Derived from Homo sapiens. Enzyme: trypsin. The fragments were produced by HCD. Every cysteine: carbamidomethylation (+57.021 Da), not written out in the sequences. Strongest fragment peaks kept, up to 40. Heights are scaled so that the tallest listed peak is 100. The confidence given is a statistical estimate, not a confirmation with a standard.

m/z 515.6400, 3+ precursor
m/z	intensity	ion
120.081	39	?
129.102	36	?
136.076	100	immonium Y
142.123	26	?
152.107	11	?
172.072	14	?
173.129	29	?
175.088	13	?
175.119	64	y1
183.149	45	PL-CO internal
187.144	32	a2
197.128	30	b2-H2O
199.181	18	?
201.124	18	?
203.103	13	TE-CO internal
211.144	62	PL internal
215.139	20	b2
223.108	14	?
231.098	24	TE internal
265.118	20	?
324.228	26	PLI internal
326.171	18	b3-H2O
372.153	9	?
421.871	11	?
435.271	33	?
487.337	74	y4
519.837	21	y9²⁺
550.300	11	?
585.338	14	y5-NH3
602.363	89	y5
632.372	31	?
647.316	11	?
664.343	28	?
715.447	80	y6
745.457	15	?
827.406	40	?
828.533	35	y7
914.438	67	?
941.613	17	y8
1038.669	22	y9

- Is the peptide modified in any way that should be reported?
  Yes; deamidation on N9.

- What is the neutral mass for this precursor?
  Take the m/z, subtract 1.00728, multiply what remains by 3, and you get 1543.898 Da.

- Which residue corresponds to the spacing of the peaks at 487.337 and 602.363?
  The gap comes to 115.026. The residue that fits is asparagine (N) with deamidation, residue mass 115.027.

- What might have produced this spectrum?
  LTEYPLIIN[Deamidated]AIKR (high)
Looks chimeric with: ISYNDFLR (2+), giving b2 (201.124), y3 (435.271), y4 (550.300), y5 (664.343), y6 (827.406), y7 (914.438)